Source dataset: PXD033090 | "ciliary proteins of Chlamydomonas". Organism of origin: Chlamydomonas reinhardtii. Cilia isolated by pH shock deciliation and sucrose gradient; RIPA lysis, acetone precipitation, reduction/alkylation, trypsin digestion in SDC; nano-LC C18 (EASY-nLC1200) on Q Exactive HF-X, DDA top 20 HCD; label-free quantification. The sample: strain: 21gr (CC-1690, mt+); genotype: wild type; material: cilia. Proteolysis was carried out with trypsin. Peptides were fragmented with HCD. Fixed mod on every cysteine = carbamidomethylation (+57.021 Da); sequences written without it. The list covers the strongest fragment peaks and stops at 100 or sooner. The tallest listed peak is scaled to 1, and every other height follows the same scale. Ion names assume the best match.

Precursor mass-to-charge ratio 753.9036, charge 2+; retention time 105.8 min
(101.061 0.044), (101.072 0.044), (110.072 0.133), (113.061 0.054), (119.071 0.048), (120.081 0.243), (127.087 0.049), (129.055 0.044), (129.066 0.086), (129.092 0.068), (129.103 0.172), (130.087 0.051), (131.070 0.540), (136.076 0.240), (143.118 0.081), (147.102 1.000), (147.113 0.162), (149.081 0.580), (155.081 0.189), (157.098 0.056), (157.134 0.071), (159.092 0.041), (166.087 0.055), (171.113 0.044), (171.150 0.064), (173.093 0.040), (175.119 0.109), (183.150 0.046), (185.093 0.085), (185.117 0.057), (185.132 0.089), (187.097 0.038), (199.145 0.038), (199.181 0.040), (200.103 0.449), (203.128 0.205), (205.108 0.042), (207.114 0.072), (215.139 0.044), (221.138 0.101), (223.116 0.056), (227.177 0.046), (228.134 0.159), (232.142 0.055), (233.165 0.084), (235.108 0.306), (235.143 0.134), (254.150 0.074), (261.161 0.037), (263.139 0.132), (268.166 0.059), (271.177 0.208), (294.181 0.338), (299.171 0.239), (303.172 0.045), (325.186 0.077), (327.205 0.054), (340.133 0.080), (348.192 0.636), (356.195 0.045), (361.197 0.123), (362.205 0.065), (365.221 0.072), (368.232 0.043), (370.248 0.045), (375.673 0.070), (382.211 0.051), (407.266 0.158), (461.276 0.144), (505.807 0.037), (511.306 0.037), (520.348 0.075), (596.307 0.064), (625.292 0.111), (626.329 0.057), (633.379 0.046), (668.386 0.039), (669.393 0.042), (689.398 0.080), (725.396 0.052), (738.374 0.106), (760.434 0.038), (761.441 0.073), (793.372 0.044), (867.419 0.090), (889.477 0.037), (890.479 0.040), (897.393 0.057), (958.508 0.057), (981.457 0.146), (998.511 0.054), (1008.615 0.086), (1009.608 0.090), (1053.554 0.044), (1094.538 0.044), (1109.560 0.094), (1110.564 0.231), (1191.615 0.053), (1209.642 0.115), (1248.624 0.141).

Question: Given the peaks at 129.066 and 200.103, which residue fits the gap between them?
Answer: Measured gap 71.037 versus residue mass 71.037: a match to alanine (A).

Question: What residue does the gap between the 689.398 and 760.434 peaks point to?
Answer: With a residue mass of 71.037, alanine (A) matches the gap of 71.036.

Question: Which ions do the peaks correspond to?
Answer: 147.113 y1 | 294.181 y2 | 365.221 y3 | 689.398 y7 | 760.434 y8 | 889.477 y9 | 1109.560 y11 | 725.396 y15++ | 129.066 b2 | 200.103 b3 | 299.171 b4 | 129.103 y1-H2O | 130.087 y1-NH3 | 348.192 y3-NH3 | 461.276 y4-NH3 | 1191.615 y12-NH3 | 596.307 y12-NH3++ | 101.072 a2 | 271.177 a4 | 268.166 PGI internal | 325.186 GPGI internal | 327.205 AVVG internal | 120.081 F immonium | 136.076 Y immonium | 890.479 y9 13C

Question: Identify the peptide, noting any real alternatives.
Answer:
  GAAVVGYEAGPGIAFK (prob. 0.99)